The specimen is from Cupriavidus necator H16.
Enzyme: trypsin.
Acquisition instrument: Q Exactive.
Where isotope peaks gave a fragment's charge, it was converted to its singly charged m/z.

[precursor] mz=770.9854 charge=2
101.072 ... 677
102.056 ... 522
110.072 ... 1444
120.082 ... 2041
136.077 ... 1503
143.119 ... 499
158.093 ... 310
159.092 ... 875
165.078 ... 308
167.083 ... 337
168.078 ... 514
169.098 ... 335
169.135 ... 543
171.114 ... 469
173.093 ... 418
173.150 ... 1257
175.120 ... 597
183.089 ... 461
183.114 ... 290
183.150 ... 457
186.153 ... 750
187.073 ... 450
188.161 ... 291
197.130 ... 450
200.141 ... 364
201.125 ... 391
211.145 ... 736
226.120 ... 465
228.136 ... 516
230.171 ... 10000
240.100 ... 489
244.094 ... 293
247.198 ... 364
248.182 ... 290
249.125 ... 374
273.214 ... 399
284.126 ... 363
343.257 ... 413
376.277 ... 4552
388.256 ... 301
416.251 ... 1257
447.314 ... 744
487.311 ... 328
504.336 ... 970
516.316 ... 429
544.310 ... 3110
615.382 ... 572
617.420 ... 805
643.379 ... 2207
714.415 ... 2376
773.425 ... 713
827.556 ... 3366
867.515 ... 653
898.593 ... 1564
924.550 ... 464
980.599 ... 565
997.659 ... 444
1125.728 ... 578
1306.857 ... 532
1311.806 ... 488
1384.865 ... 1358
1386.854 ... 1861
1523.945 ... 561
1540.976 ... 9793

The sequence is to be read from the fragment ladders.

The precursor has m/z 770.9854 and charge 2+, which gives a neutral mass of 1539.956 Da.

y-ion series, C-terminus onward, starting at 19.018 (water plus a proton):
y1 376.277: +357.259 = K(+229.16)
y2 504.336: +128.059 = Q
y3 617.420: +113.084 = L/I
y5 827.556: +210.136 = possibly L/I + P
y6 898.593: +71.037 = A
y7 997.659: +99.066 = V
y8 1125.728: +128.069 = Q
How far from the last y ion to MH+? 415.24 = W with the terminal +229.16

b ladder from the N-terminus, baseline proton = 1.007:
b1 416.251: +415.244 = W with the terminal +229.16
b2 544.310: +128.059 = Q
b3 643.379: +99.069 = V
b4 714.415: +71.036 = A
b6 924.550: +210.135 = possibly L/I + P
Subtract the last b ion from the whole peptide (MH+, less water): 598.40 = a gap of unknown composition

What the steps support is [+229.1629]-WQVA{210.135}LQK[+229.1629]; they leave the rest open. Read L as L or I.

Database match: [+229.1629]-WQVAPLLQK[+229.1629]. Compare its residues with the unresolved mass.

PL accounts for the 210.135 gap (calc. 210.137).
The whole peptide comes to 1539.954 Da, against 1539.956 measured.

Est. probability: 99%
Peak assignments: whole tag at 230.171 | parent at 1540.976 | y1 at 376.277 | y5 at 827.556 | b2 at 544.310 | b4 at 714.415 | b3 at 643.379 | y6 at 898.593 | b1 at 416.251 | y2 at 504.336 | W immonium at 159.092 | y3 at 617.420 | Q immonium at 101.072 | y8 at 1125.728 | a3 at 615.382 | b6 at 924.550 | y7 at 997.659 | a2 at 516.316 | y2-NH3 at 487.311 | a1 at 388.256